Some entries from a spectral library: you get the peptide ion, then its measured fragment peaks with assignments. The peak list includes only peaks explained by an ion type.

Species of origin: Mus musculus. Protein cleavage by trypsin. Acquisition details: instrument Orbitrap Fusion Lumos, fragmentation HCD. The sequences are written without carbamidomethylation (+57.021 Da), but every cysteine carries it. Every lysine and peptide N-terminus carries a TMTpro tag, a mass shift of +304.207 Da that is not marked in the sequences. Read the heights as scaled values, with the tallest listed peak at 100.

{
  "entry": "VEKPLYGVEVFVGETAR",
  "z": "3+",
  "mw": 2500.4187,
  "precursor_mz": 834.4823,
  "peakList": {"120.0807": [80, "Imm-F"],"136.0755": [38, "Imm-Y"],"175.1189": [66, "y1"],"305.2148": [100, "cleaved tag"],"404.2838": [53, "b1"],"483.3186": [59, "b3^2+"],"533.3276": [46, "b2"],"698.4274": [56, "b7^2+"],"812.4905": [47, "b9^2+"],"935.5443": [29, "b11^2+"],"1007.5109": [46, "y9"],"1163.6058": [47, "y11"],"1326.6718": [53, "y12"],"1536.8043": [96, "y14"]}
}
Estimated probability: 99%